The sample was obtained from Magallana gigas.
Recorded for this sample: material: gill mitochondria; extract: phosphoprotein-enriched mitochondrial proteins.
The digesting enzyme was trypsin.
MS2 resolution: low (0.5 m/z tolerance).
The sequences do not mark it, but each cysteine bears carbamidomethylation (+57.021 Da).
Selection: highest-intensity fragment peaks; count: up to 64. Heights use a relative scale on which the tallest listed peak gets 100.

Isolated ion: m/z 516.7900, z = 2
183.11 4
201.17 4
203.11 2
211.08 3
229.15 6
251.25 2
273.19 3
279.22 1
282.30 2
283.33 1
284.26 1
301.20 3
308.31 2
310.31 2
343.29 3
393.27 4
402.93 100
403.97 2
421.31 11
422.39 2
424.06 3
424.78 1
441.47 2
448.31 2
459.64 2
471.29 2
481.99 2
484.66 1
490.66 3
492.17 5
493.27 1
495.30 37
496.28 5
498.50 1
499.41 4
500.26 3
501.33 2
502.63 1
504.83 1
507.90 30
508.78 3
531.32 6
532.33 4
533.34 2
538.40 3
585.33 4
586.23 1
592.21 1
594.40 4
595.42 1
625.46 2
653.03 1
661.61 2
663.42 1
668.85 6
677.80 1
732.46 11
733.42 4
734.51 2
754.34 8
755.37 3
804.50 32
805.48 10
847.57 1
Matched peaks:
- 201.17: a2
- 211.08: b2-H2O
- 229.15: b2
- 402.93: y7^2
- 421.31: b4-H2O or y3-NH3
- 495.30: y4
- 496.28: y4 M+1
- 507.90: p-H2O^2
- 538.40: b5
- 594.40: y5
- 804.50: y7
- 805.48: y7 M+1
Candidate: EVPLVGQYK
P(correct): 99%
Molecular formula: C48H77N11O14
Bonds covered: 3 of 8
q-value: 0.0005
Neutral mass: 1031.565 Da